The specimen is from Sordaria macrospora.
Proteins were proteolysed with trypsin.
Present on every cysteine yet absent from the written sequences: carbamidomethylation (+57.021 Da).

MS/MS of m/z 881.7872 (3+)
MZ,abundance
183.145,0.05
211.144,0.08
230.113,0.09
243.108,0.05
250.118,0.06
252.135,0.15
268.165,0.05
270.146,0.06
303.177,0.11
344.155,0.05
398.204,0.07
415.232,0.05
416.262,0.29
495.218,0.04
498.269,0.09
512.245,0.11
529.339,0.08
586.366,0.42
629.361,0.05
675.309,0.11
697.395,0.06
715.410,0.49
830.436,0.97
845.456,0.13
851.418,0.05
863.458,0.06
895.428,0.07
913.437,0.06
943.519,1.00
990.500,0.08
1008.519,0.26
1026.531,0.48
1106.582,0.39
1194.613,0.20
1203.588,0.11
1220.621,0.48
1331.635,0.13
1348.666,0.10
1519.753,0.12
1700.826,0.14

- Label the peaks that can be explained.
  y2 +QR 303.177
y3 +L 416.262
y4 +I 529.339
y5 +G 586.366
y6 +E 715.410
y7 +D 830.436
y8 +I 943.519
y9 +Y 1106.582
y10 +N 1220.621
y11 +Q 1348.666
b2 +LP 211.144
b6 629.361
b8 +FS 863.458
b9 +Y 1026.531
b11 +PA 1194.613
b15 1700.826
y6-H2O 697.395
y10-NH3 1203.588
b8-H2O 845.456
b9-H2O 1008.519
b14-H2O 1519.753
int(TQ) 230.113
int(QN) 243.108
int(PAT-H2O) 252.135
int(PLG) 268.165
int(PAT) 270.146
int(TQN) 344.155
int(PATQ) 398.204
int(PLGF) 415.232
int(PATQN) 512.245
int(PATQNY) 675.309

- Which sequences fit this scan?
  LPLGFTFSYPATQNYIDEGILQR (0.99)

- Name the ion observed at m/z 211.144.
  The m/z 211.144 peak is b2, meaning the first 2 residues (LP), charge 1+.

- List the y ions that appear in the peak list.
  y2, y3, y4, y5, y6, y7, y8, y9, y10 and y11.

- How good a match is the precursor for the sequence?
  The calculated m/z is 881.7866, so the error is +0.6 ppm.

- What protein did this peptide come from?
  Phosphotransferase (SMACR_05818, A0A8S8ZJH6), residues 182 to 204.